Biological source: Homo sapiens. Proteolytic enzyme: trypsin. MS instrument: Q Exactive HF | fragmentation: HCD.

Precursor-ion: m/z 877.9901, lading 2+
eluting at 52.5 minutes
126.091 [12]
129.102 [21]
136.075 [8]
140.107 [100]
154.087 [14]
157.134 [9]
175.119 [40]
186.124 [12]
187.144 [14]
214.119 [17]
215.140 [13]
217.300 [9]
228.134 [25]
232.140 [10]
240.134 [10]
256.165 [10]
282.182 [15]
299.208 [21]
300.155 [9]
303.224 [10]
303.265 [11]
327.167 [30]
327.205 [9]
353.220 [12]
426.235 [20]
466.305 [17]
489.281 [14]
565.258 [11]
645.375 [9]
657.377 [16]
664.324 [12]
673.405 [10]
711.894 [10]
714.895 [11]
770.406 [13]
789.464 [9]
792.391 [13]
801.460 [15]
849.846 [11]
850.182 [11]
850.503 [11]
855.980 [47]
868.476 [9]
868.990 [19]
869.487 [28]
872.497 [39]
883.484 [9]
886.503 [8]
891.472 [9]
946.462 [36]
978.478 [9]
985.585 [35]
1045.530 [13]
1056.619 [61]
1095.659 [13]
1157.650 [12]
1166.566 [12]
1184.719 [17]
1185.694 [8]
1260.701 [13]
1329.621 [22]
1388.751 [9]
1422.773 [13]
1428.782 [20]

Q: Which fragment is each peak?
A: 175.119 (y1+) | 228.134 (b3+) | 232.140 (y2+) | 256.165 (internal ALA) | 299.208 (a4+) | 327.205 (b4+) | 489.281 (y4+) | 657.377 (y12++) | 673.405 (y6+) | 714.895 (y13++) | 770.406 (b8+) | 801.460 (y7+) | 868.990 (p-H2O++) | 869.487 (p-NH3++) | 872.497 (y8+) | 883.484 (b9+) | 985.585 (y9+) | 1056.619 (y10+) | 1184.719 (y11+) | 1428.782 (y13+)

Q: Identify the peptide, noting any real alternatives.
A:
* GGLVDEKALAQALKEGR, almost certain

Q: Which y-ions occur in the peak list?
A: y1, y2, y4, y6, y7, y8, y9, y10, y11, y12 and y13.

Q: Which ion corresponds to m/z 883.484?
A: The signal at m/z 883.484 is annotated b9+: the first 9 residues (GGLVDEKAL), charge 1+.

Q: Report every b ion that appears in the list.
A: b3, b4, b8 and b9.

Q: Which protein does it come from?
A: C-terminal-binding protein 1 (CTBP1, Q13363), residues 267 to 283 (shared; other genes: 1).